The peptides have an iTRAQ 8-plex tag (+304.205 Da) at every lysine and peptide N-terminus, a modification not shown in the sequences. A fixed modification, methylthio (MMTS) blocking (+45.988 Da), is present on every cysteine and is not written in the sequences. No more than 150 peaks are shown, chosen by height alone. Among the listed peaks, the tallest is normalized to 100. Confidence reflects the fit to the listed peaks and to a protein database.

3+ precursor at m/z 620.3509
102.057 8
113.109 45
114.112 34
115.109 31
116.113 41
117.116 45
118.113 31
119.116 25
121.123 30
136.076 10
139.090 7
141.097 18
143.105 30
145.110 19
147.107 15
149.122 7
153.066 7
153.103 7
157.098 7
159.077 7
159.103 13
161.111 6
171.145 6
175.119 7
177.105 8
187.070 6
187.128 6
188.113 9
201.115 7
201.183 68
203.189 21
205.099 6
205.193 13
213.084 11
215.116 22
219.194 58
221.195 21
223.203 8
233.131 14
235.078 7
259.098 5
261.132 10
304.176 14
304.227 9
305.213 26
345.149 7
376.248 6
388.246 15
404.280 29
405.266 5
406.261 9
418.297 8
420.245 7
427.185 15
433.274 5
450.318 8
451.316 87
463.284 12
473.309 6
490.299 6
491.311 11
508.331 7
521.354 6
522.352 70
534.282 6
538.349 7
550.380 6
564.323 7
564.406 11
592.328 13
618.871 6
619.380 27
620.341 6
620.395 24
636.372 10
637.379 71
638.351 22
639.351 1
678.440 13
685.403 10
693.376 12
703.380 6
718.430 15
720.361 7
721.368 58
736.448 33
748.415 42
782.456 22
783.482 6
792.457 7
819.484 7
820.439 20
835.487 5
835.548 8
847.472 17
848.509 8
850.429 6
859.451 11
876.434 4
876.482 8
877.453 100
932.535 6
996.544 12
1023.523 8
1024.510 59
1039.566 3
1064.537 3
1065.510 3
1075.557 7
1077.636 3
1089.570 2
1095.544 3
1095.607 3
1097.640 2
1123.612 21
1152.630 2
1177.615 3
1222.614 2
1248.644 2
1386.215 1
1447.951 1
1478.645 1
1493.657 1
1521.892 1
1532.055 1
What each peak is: 451.32 is y1 +K, 522.35 is y2 +A, 637.38 is y3 +D, 736.45 is y4 +V, 406.26 is b1 +T, 463.28 is b2 +G, 592.33 is b3 +E, 721.37 is b4 +E, 820.44 is b5 +V, 877.45 is b6 +G, 1024.51 is b7 +F, 1123.61 is b8 +V, 718.43 is y4-H2O, 859.45 is b6-H2O, 564.32 is a3, 693.38 is a4, 305.21 is whole tag, 113.11 is reporter ion, 114.11 is reporter ion, 115.11 is reporter ion, 116.11 is reporter ion, 117.12 is reporter ion, 118.11 is reporter ion, 119.12 is reporter ion
Plausible peptides: {"TGEEVGFVVDAK": 0.99}
Precursor mass error: +0.6 ppm | Matched intensity: 46% | Precursor neutral mass: 1858.031 Da

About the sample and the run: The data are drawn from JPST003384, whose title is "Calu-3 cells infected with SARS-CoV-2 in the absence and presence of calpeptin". The origin of the sample is Homo sapiens. Experimental condition: strain: Calu-3; material: cells. The protein sample was treated with trypsin for digestion. Run on TripleTOF 5600.